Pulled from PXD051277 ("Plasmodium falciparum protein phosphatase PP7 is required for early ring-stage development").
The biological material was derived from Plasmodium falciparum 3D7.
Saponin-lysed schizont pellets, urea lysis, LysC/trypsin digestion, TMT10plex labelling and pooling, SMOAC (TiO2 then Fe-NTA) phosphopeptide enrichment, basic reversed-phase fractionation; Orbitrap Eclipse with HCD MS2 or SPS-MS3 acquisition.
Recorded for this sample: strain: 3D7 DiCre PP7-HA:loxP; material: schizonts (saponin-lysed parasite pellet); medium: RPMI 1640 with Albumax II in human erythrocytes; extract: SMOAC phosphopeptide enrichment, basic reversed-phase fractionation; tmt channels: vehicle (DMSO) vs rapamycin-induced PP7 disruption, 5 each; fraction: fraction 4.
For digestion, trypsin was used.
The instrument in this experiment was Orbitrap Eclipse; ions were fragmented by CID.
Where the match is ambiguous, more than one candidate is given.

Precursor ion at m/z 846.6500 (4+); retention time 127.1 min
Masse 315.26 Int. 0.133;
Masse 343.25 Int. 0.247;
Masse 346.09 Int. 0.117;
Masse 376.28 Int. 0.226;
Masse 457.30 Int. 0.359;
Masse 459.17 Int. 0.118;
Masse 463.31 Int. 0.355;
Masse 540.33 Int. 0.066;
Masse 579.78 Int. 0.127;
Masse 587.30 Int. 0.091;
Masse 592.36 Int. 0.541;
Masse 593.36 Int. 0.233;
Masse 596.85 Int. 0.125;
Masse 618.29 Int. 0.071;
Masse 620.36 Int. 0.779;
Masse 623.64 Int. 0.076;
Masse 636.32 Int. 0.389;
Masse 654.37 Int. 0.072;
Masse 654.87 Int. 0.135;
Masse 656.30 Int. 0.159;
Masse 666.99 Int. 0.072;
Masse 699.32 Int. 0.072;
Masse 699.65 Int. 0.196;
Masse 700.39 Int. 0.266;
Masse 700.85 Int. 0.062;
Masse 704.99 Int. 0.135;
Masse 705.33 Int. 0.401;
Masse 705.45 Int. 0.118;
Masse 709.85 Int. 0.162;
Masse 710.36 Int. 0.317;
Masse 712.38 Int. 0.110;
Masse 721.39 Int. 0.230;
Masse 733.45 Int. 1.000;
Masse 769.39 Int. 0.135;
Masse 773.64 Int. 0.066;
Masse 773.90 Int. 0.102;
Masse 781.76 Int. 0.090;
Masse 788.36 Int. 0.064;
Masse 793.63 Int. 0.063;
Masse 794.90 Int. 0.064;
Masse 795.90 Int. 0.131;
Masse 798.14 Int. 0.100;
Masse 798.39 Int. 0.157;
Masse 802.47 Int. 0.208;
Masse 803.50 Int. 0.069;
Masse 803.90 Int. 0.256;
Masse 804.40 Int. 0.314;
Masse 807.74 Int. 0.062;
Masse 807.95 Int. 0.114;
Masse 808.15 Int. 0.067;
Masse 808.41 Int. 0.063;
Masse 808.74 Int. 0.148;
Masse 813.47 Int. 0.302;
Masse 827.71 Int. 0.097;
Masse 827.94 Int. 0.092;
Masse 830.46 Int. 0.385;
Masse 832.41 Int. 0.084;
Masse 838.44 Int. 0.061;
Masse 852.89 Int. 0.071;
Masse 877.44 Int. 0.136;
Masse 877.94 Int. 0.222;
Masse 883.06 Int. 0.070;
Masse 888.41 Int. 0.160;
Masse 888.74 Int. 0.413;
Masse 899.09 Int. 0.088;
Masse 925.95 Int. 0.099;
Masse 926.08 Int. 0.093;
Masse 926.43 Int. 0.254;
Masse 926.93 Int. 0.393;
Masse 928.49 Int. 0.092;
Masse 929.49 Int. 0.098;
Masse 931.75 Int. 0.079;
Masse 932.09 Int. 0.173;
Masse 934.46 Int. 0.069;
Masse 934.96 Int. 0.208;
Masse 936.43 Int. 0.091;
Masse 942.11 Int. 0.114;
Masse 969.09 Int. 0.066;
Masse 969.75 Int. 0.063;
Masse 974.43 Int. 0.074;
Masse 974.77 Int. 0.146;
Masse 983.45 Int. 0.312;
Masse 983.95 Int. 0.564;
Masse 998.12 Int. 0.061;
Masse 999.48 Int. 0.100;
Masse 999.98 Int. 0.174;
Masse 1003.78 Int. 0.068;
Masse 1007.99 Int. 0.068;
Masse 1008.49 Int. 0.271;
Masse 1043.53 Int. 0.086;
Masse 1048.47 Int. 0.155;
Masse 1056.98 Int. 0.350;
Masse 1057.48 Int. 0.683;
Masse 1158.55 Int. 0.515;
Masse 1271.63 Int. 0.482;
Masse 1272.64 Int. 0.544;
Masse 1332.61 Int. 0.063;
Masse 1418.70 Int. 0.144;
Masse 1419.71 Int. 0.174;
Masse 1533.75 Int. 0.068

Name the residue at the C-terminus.
K = lysine.

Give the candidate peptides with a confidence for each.
[+229.1629]-NQDLLDDDIFNFS[+79.9663]DDDNK[+229.1629]EESK[+229.1629], almost certain, 99%

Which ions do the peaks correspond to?
346.09	internal-DDD
376.28	y1
459.17	internal-LDDD
463.31	y2
587.30	b3
596.85	y6 2+
654.37	y7 2+
700.39	b4
704.99	y13 3+
721.39	y4
769.39	y9 2+
803.90	y10-H3PO4 2+
804.40	y10-H3PO4 2+ iso1
813.47	b5
852.89	y10 2+
877.44	y11-H3PO4 2+
877.94	y11-H3PO4 2+ iso1
926.43	y11 2+
926.93	y11 2+ iso1
928.49	b6
929.49	b6 iso1
934.46	y12-H3PO4 2+
974.43	y12-H2O 2+
983.45	y12 2+
983.95	y12 2+ iso1
1007.99	y13-H3PO4 2+
1043.53	b7
1048.47	y13-NH3 2+
1056.98	y13 2+
1057.48	y13 2+ iso1
1158.55	b8
1271.63	b9
1272.64	b9 iso1
1418.70	b10
1419.71	b10 iso1

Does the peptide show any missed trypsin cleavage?
1 missed, following K18.

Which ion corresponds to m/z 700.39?
That's b4 at m/z 700.39, in other words the first 4 residues (NQDL), charge 1+.